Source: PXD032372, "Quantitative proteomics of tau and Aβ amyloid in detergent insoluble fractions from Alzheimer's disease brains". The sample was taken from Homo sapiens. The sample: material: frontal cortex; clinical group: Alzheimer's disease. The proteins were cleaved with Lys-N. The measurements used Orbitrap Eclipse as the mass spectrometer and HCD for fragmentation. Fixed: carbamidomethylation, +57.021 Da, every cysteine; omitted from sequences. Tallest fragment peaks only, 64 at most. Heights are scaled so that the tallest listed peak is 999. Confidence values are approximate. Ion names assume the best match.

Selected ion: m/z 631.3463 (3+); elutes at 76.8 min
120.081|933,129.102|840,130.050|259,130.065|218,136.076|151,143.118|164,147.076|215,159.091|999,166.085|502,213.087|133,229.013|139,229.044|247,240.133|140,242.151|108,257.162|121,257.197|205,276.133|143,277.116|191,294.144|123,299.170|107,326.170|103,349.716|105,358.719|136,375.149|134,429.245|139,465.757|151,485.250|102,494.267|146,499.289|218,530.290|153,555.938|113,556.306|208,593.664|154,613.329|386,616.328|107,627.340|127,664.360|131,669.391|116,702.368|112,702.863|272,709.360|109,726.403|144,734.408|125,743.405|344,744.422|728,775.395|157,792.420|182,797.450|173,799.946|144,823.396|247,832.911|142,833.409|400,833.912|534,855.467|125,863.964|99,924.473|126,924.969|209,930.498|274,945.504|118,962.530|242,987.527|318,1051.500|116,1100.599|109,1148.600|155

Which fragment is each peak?
y1 +F 166.085 | y2 +Q 294.144 | y5 +KEL 664.360 | y6 +Q 792.420 | y8 +GI 962.530 | y9 +W 1148.600 | b2 +KK 257.197 | b2²⁺ 129.102 | b5 +SAD 530.290 | b7 +TL 744.422 | b8 +W 930.498 | b8²⁺ 465.757 | b9 +G 987.527 | b9²⁺ 494.267 | b10 +I 1100.599 | b13²⁺ +QKE 743.405 | b14²⁺ +L 799.946 | b15²⁺ +Q 863.964 | y2-H2O 276.133 | y2-NH3 277.116 | y6-NH3 775.395 | y8-NH3 945.504 | b6-H2O 613.329 | b7-H2O 726.403 | b13-H2O²⁺ 734.408 | b15-NH3²⁺ 855.467 | internal IQ 242.151 | internal QK 257.162 | internal GIQ 299.170 | internal SADT 375.149 | internal WGIQ 485.250 | internal IQKE 499.289 | imm F 120.081 | imm W 159.091

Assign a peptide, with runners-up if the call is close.
* KKSADTLWGIQKELQF [0.99]

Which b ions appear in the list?
b2, b5, b7, b8, b9, b10, b13, b14 and b15.

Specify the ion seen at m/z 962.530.
The ion y8 accounts for m/z 962.530: the last 8 residues (GIQKELQF), charge 1+.

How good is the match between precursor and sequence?
The calculated value is m/z 631.3474, and the resulting error is -1.7 ppm.

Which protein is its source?
L-lactate dehydrogenase A chain (LDHA, P00338), residues 317 to 332.